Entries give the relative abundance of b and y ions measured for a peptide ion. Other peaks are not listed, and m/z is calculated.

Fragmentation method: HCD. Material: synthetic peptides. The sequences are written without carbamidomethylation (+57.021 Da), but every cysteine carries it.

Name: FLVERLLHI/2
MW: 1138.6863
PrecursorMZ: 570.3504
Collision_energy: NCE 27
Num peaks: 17
132.102 25 y1
261.160 345 b2
269.161 569 y2
360.228 34 b3
379.732 23 b6++
382.245 43 y3
440.274 132 y7++
496.816 121 y8++
504.803 999 b8++
645.372 53 b5
651.430 57 y5
758.456 110 b6
780.473 220 y6
871.540 988 b7
879.541 679 y7
992.625 95 y8
1008.599 101 b8

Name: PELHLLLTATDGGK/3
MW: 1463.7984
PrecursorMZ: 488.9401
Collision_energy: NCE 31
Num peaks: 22
131.081 29 y3++
147.113 277 y1
204.134 80 y2
227.103 114 b2
239.126 108 b4++
261.156 434 y3
295.668 468 b5++
340.187 75 b3
352.211 493 b6++
376.183 331 y4
408.753 153 b7++
438.245 32 y9++
477.246 999 b4
548.267 527 y6
590.330 746 b5
619.859 93 y12++
649.315 801 y7
659.854 49 b13++
703.414 408 b6
762.399 549 y8
816.498 76 b7
875.483 133 y9

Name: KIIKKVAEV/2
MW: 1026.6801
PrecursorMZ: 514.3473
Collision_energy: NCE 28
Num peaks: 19
118.086 45 y1
242.186 208 b2
247.129 61 y2
318.166 46 y3
355.270 102 b3
391.287 56 b7++
393.758 61 y7++
417.234 22 y4
450.300 194 y8++
455.808 700 b8++
483.365 103 b4
545.329 172 y5
611.460 49 b5
673.424 296 y6
710.529 156 b6
781.566 200 b7
786.508 999 y7
899.592 407 y8
910.608 61 b8

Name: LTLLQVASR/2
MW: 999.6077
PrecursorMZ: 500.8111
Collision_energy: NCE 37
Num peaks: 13
175.119 219 y1
215.139 440 b2
262.151 110 y2
280.661 11 y5++
328.223 77 b3
333.188 279 y3
337.203 10 y6++
432.257 527 y4
441.307 10 b4
560.315 959 y5
673.399 999 y6
786.483 824 y7
887.531 309 y8

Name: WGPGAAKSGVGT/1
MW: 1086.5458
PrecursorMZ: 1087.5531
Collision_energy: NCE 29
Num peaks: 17
244.108 22 b2
341.161 18 b3
398.182 37 b4
420.209 22 y5
469.219 264 b5
540.257 550 b6
548.304 516 y6
619.341 335 y7
668.352 691 b7
690.378 67 y8
747.400 59 y9
755.383 374 b8
812.405 224 b9
844.452 808 y10
901.474 235 y11
911.473 999 b10
968.495 281 b11